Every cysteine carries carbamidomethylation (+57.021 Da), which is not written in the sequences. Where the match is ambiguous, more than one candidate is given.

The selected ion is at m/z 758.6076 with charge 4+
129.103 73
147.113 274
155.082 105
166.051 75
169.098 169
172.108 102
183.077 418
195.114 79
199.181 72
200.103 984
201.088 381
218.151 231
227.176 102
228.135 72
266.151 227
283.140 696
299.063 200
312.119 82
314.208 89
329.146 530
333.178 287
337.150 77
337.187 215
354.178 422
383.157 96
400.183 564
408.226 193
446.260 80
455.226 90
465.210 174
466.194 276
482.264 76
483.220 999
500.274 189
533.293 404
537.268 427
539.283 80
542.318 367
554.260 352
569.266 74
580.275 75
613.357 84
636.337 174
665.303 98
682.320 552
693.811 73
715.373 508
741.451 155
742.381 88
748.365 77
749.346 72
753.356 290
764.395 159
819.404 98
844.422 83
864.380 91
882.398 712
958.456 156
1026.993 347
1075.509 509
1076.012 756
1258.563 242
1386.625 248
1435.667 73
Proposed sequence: AQEAPGQAEPPAAAEVQGAGNENEPREADK, probability 99%
Calculated monoisotopic mass: 3030.3915 Da
Error: +3.2 ppm
Bonds covered: 16 of 29
From protein: Na(+)/H(+) exchange regulatory cofactor NHE-RF1 (NHERF1, O14745)
Protein positions: 113-142
Measured neutral mass: 3030.401 Da
Residues the ladder does not order: A1-Q2, P5-G6, P11-Q17, G20-E22, P25-E27, A28-D29
Peak identities: [(129.103, "y1-H2O+"), (147.113, "y1+"), (155.082, "int PG"), (169.098, "int AP"), (172.108, "a2+"), (183.077, "b2-NH3+"), (195.114, "int PP"), (200.103, "b2+"), (201.088, "int EA"), (228.135, "int VQ"), (266.151, "int PPA"), (283.140, "int PGQ"), (312.119, "b3-NH3+"), (329.146, "b3+"), (333.178, "y3+"), (337.187, "int PPAA"), (354.178, "int APGQ"), (383.157, "b4-NH3+"), (400.183, "b4+"), (408.226, "int PPAAA"), (483.220, "int PGQAE"), (537.268, "int PPAAAE"), (539.283, "int PAAAEV"), (554.260, "b6+"), (569.266, "int PREAD"), (580.275, "int PGQAEP"), (665.303, "y12++"), (682.320, "b7+"), (693.811, "y13++"), (715.373, "y6+"), (749.346, "y14-NH3++"), (753.356, "b8+"), (844.422, "y7+"), (864.380, "b9-H2O+"), (882.398, "b9+"), (958.456, "y8+"), (1026.993, "y20++"), (1075.509, "y21++"), (1076.012, "y21++ isotope"), (1258.563, "y11+"), (1386.625, "y13+")]

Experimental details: This one is from Homo sapiens. Experimental condition: strain: HEK293T; material: cells; method: Q Exactive, data-dependent MS/MS. Proteins were subjected to digestion with trypsin. Fragmentation mode: HCD.